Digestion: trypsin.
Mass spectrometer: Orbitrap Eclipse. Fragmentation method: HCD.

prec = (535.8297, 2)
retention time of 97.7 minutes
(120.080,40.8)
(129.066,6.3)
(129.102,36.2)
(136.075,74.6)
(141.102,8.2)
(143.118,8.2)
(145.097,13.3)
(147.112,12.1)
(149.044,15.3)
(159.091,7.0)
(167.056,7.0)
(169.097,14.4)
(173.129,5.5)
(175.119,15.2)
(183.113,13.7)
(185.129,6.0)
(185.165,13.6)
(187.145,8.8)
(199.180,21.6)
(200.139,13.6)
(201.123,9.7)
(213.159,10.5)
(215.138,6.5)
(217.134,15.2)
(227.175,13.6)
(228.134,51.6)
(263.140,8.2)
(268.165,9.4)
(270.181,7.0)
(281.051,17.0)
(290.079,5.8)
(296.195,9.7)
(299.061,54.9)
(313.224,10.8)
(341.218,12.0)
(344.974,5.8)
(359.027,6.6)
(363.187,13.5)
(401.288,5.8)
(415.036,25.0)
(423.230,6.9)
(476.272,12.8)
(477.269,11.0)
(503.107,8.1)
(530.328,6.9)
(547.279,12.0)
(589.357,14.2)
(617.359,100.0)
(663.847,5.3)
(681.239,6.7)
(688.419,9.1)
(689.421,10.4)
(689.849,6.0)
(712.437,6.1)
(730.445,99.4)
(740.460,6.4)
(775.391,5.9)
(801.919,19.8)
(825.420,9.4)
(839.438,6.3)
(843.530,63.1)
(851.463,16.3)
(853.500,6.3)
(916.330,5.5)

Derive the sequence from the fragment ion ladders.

Precursor m/z 535.8297 at 2+ works out to 1069.645 Da neutral mass.

Series: y; read from: C-terminus; start: water plus a proton (19.018):
y1 175.119: +156.101 = R
y3 401.288: +226.169 = a mass that would fit L/I + L/I
y4 530.328: +129.040 = E
y5 617.359: +87.031 = S
y6 730.445: +113.086 = L/I
y7 843.530: +113.085 = L/I
Between the last y ion and the whole peptide (MH+): 227.12 = a gap, perhaps A + R, or L/I + N, or Q + V

Here is the b series, read from the N-terminus and starting from a proton (1.007):
b? 129.066: +128.059 = a gap, perhaps Q, or A + G
b? 228.134: +99.068 = V
b? 341.218: +113.084 = L/I

What the steps support is (128.059 Da)VLLSE(226.169 Da)R; they leave the rest open. Any L could be I.

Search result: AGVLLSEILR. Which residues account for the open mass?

Gap 128.059 -> AG (128.059)
Gap 226.169 -> IL (226.168)
Peptide mass: 1069.650 Da (calculated).

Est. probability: 99%
Assignments: b2 at 129.066 | y1 at 175.119 | a3 at 200.139 | b3 at 228.134 | internal GVL at 270.181 | a4 at 313.224 | b4 at 341.218 | y3 at 401.288 | y4 at 530.328 | y5 at 617.359 | y6-H2O at 712.437 | y6 at 730.445 | y7 at 843.530